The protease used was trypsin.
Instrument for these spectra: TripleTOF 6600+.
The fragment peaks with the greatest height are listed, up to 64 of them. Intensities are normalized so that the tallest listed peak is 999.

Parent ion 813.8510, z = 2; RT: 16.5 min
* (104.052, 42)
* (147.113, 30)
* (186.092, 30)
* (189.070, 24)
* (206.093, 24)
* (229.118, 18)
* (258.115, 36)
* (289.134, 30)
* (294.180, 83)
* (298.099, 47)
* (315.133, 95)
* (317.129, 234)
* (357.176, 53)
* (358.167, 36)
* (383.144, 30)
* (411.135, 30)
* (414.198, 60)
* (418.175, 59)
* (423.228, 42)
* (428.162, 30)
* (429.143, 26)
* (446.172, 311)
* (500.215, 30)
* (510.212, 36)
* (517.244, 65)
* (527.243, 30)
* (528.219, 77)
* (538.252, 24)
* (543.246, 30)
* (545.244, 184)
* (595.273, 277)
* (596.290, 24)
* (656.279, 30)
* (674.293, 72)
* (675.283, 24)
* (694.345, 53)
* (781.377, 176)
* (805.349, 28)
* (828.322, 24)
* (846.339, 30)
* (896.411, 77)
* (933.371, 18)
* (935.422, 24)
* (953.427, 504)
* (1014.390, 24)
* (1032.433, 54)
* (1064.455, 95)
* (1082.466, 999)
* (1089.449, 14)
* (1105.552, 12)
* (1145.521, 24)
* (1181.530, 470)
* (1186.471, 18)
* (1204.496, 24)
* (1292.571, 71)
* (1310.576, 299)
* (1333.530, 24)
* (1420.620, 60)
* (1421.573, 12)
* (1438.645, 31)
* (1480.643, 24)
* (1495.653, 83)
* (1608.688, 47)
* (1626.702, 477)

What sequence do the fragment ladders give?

The precursor sits at m/z 813.8510 with charge 2+, so the neutral mass is 1625.687 Da.

y series | from C-terminus | start H2O + H+ (19.018):
y1 147.113: +128.095 = K
y2 294.180: +147.067 = F
y3 423.228: +129.048 = E
y4 538.252: +115.024 = D
y5 595.273: +57.021 = G
y6 694.345: +99.072 = V
y7 781.377: +87.032 = S
y8 896.411: +115.034 = D
y9 953.427: +57.016 = G
y10 1082.466: +129.039 = E
y11 1181.530: +99.064 = V
y12 1310.576: +129.046 = E
y13 1438.645: +128.069 = Q
y14 1495.653: +57.008 = G
Delta mass, final y ion to intact peptide (MH+): 131.04 = M

The b-ion series, read from the N-terminus, with a start of 1.007 (one proton):
b2 189.070: +188.063 = a mass that would fit G + M, or S + T
b3 317.129: +128.059 = Q
b4 446.172: +129.043 = E
b5 545.244: +99.072 = V
b6 674.293: +129.049 = E
b8 846.339: +172.046 = a mass that would fit D + G
b9 933.371: +87.032 = S
b10 1032.433: +99.062 = V
b11 1089.449: +57.016 = G
b13 1333.530: +244.081 = a mass that would fit D + E, or M(+15.99) + P
From the final b ion to the full peptide (MH+, water subtracted): 275.15 = a mass that would fit F + K

The sequence assigned to this spectrum is MGQEVEGDSVGDEFK, and its computed mass is 1625.688 Da.

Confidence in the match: confident, 99%
Fragment matches: imm(M) = 104.052, y1 = 147.113, b2 = 189.070, EV internal = 229.118, a3 = 289.134, y2 = 294.180, GQE internal = 315.133, b3 = 317.129, QEV internal = 357.176, GQEV internal = 414.198, a4 = 418.175, y3 = 423.228, b4-H2O = 428.162, b4-NH3 = 429.143, b4 = 446.172, a5 = 517.244, b5-NH3 = 528.219, y4 = 538.252, b5 = 545.244, y5 = 595.273, b6-H2O = 656.279, b6 = 674.293, y6 = 694.345, y7 = 781.377, p-NH3^2 = 805.349, b8-H2O = 828.322, b8 = 846.339, y8 = 896.411, b9 = 933.371, y9-H2O = 935.422, y9 = 953.427, b10 = 1032.433, y10-H2O = 1064.455, y10 = 1082.466, b11 = 1089.449, y11 = 1181.530, b12-H2O = 1186.471, b12 = 1204.496, y12-H2O = 1292.571, y12 = 1310.576, b13 = 1333.530, y13-H2O = 1420.620, y13 = 1438.645, y14 = 1495.653, p = 1626.702